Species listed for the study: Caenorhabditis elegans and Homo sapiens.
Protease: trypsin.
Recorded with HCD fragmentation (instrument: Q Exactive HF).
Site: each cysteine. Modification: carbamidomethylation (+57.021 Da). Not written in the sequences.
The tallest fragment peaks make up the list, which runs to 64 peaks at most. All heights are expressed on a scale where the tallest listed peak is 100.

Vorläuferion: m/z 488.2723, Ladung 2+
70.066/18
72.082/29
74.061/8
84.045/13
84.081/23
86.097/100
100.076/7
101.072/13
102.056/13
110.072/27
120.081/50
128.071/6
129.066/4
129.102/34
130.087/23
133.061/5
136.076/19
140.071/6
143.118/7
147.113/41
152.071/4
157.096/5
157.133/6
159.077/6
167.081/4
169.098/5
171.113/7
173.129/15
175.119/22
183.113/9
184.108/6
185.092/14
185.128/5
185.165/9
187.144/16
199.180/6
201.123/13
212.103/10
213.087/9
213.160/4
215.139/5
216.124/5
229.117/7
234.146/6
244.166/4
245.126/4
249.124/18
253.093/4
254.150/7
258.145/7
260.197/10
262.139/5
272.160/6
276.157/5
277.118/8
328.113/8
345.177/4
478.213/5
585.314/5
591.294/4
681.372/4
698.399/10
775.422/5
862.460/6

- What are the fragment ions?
  147.113  y1
234.146  y2
478.213  y4
591.294  y5
775.422  y7
862.460  y8
201.123  b2
272.160  b3
129.102  y1-H2O
130.087  y1-NH3
345.177  y3-H2O
183.113  b2-H2O
254.150  b3-H2O
173.129  a2
244.166  a3
84.045  imm(E-H2O)
84.081  imm(K-NH3)
86.097  imm(L/I)
102.056  imm(E)

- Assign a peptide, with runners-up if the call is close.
  ISALLDESK
Est. probability: 99%

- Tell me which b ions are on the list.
  b2 and b3.

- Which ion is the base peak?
  The annotation at m/z 86.097 is imm(L/I), which stands for the immonium ion of leucine or isoleucine.

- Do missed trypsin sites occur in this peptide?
  Missed cleavages: none.